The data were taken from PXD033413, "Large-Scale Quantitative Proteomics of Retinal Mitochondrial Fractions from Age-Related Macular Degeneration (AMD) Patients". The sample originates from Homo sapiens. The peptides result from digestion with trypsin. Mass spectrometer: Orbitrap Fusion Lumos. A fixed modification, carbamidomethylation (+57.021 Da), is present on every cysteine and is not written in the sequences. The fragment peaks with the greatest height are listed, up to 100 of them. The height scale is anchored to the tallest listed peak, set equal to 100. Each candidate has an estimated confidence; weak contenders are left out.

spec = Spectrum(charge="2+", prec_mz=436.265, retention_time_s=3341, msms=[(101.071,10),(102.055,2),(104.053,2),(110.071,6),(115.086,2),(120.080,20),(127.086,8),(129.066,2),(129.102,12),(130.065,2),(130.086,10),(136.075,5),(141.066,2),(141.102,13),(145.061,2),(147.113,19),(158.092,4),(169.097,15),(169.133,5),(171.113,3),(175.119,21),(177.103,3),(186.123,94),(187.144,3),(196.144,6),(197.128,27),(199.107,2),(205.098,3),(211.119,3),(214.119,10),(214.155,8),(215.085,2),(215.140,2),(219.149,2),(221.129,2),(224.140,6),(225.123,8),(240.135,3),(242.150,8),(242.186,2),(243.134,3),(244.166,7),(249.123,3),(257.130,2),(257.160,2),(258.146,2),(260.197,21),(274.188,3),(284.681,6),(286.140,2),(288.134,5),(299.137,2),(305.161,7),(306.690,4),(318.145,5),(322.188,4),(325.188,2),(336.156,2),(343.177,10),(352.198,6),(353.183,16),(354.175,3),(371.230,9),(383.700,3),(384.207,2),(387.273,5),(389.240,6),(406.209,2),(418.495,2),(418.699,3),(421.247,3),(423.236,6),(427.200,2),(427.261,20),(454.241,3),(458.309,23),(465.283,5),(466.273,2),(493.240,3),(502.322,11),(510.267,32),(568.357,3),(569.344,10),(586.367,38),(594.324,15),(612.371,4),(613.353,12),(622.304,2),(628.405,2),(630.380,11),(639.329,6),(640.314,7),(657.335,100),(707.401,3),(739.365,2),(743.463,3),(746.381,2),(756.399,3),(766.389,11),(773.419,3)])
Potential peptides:
1) QLQLELK (possible)
2) QIQLELK (possible)
Precursor neutral mass: 870.515 Da
Fragment assignments (top candidate): 147.113 y1 | 260.197 y2 | 389.240 y3 | 502.322 y4 | 630.380 y5 | 743.463 y6 | 242.150 b2 | 129.102 y1-H2O | 130.086 y1-NH3 | 242.186 y2-H2O | 371.230 y3-H2O | 612.371 y5-H2O | 613.353 y5-NH3 | 306.690 y5-H2O^2 | 224.140 b2-H2O | 225.123 b2-NH3 | 352.198 b3-H2O | 353.183 b3-NH3 | 465.283 b4-H2O | 594.324 b5-H2O | 707.401 b6-H2O | 101.071 a1 | 214.155 a2 | 427.261 p-H2O^2 | 102.055 immonium E
Further peaks fit a co-eluting peptide: NVFSTFR [z=2] - 175.119 y1 | 214.119 b2 | 322.188 y2 | 423.236 y3 | 510.267 y4 | 657.335 y5 | 756.399 y6